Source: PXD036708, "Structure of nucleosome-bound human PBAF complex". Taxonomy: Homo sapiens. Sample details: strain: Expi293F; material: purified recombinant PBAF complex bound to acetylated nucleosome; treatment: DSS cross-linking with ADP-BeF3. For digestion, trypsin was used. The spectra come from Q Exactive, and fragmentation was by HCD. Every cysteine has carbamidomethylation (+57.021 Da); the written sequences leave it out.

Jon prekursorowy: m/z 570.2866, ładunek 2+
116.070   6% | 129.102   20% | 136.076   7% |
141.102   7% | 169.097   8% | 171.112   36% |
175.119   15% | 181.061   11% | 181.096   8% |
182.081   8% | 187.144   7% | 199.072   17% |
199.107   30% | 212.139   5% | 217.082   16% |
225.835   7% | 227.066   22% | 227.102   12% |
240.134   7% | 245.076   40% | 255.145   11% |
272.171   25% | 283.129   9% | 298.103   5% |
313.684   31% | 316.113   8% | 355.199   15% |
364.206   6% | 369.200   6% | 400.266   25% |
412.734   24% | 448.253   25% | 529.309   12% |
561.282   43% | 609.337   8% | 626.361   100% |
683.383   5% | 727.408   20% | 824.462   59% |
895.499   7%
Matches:
#1 EDAPTPEKPR 0.99
Chemical formula: C48H78N14O18 | Source protein: SWI/SNF complex subunit SMARCC2 (SMARCC2, Q8TAQ2) | Precursor neutral mass: 1138.559 Da | Termini: one end was not made by the enzyme
Interpreted peaks:
ion	m/z
AP-CO internal	141.102
AP internal	169.097
PT-CO internal	171.112
y1	175.119
PT-H2O internal	181.096
PT internal	199.107
a2	217.082
b2-H2O	227.066
PE internal	227.102
b2	245.076
y2-NH3	255.145
y2	272.171
b3-H2O	298.103
y5++	313.684
b3	316.113
y6-H2O++	355.199
y6++	364.206
y3	400.266
y7++	412.734
y8++	448.253
y4	529.309
precursor-H2O++	561.282
y5-NH3	609.337
y5	626.361
y6	727.408
y7	824.462
y8	895.499